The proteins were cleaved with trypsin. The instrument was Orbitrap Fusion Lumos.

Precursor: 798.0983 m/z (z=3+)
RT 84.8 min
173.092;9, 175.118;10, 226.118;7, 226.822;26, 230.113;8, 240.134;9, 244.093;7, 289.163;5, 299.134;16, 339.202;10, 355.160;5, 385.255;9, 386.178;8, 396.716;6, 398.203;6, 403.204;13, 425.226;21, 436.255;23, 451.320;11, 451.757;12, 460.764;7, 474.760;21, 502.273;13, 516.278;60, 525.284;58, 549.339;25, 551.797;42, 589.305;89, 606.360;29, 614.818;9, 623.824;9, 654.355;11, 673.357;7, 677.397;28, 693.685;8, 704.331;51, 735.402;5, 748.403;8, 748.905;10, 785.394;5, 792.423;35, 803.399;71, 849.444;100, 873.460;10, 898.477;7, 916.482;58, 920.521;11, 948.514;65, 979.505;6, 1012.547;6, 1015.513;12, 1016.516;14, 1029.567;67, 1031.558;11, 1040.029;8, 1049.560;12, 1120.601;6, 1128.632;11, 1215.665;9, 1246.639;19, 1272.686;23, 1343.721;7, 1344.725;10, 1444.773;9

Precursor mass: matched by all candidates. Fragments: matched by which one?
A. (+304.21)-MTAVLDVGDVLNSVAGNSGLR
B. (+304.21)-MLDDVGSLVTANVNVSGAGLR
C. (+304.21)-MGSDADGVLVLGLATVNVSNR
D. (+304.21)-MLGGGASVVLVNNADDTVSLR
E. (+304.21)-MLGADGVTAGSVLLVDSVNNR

E = (+304.21)-MLGADGVTAGSVLLVDSVNNR. Matched b and y ions stand at 2 for A, 3 for B, 4 for C, 5 for D and 23 for E.

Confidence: 99%
Assigned peaks: b(6) = 849.444, y(5) = 589.305, y(7) = 803.399, y(9) = 1029.567, b(7) = 948.514, y(8) = 916.482, y(6) = 704.331, b(5) = 792.423, b(3) = 606.360, b(4) = 677.397, b(2) = 549.339, b(1) = 436.255, y(12) = 1272.686, b(11)-H2O = 1246.639, y(3) = 403.204, y(4) = 502.273, b(8) = 1049.560, b(8)-H2O = 1031.558, a(7) = 920.521, y(10) = 1128.632, y(13) isotope = 1344.725, y(1) = 175.118, int. TA = 173.092, y(11) = 1215.665, y(14) = 1444.773, int. TAG = 230.113, y(3)-NH3 = 386.178, y(8)-H2O = 898.477, int. GAD = 244.093, y(13) = 1343.721, b(9) = 1120.601, y(9)-NH3 = 1012.547, y(2) = 289.163, y(7)-H2O = 785.394